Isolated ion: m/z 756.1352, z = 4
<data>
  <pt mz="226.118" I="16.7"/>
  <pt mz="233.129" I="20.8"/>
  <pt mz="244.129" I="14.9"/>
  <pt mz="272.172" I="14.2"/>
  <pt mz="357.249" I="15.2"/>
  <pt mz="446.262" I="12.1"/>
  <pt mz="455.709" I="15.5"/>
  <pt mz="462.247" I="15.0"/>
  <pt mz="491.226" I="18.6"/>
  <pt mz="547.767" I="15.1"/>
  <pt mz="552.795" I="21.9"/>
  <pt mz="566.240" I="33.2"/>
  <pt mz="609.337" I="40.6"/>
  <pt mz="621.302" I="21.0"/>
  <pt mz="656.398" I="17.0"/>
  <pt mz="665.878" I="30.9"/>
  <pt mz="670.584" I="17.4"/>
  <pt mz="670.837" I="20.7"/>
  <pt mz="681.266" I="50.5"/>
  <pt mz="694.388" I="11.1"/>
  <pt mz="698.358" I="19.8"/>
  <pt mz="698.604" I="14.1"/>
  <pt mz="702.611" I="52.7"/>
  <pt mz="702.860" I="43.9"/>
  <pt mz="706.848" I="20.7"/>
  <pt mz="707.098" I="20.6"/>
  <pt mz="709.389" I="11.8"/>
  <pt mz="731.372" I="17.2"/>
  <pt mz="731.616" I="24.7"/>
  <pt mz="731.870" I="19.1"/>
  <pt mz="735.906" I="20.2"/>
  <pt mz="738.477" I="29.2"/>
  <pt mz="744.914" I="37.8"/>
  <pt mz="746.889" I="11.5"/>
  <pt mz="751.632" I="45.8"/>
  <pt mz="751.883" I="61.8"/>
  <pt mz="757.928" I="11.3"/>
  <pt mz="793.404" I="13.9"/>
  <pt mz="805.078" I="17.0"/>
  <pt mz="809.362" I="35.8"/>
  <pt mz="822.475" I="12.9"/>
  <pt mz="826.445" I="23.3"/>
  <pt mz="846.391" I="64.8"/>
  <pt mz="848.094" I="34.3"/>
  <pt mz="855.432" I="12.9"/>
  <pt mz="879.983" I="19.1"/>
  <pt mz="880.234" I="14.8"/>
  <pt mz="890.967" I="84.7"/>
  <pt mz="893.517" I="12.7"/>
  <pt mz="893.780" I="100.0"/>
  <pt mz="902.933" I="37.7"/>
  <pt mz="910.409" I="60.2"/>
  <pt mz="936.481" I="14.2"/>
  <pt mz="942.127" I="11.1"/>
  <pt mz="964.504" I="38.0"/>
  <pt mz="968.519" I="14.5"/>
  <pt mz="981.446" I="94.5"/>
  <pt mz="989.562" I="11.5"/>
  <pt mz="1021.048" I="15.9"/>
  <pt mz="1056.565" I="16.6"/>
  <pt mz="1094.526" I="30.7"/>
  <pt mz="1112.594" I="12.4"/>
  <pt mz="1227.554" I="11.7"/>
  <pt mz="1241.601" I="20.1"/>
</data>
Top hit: VDKHERPELLLGTYEFLATKDYC(nem)R
Confidence: 0.99
Modified residues: N-ethylmaleimide on C23
Elemental formula: C136H209N35O41S
Calculated mass: 3020.5066 Da
Precursor error: +1.7 ppm
Explained intensity: 78%
Protein match: Secretory 24CD, isoform C (Sec24CD, M9PC99)
Stretches of unproven order: R6-L9, Y22-R24
Peak identities:
893.780  y21^3+
981.446  y7
890.967  b15^2+
846.391  y13^2+
751.883  precursor-NH3^4+
910.409  y6
702.611  y22^4+
681.266  y4
751.632  precursor-H2O^4+
702.860  y22^4+ 13C
609.337  b10^2+
964.504  b16^2+
744.914  b13^2+
902.933  y14^2+
809.362  y5
848.094  y20^3+
566.240  y3
665.878  b11^2+
1094.526  y8
731.616  y23^4+ 13C
826.445  b14^2+
552.795  b9^2+
621.302  y9^2+
670.837  y21^4+ 13C
735.906  b13-H2O^2+
1241.601  y9
731.870  y23^4+ 13C2
491.226  y7^2+
670.584  y21^4+
731.372  y23^4+
805.078  y19^3+
1056.565  b18^2+
1021.048  b17^2+
455.709  y6^2+
547.767  y8^2+
462.247  b4-H2O
244.129  int(DK)
936.481  y22^3+
694.388  b12^2+

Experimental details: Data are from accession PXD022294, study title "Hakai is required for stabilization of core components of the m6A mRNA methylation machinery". The sample is from Drosophila melanogaster. Recorded for this sample: strain: S2R+; material: cells; genotype: control knockdown (lacZ dsRNA). Cleavage enzyme: trypsin. Acquisition: HCD on Q Exactive Plus.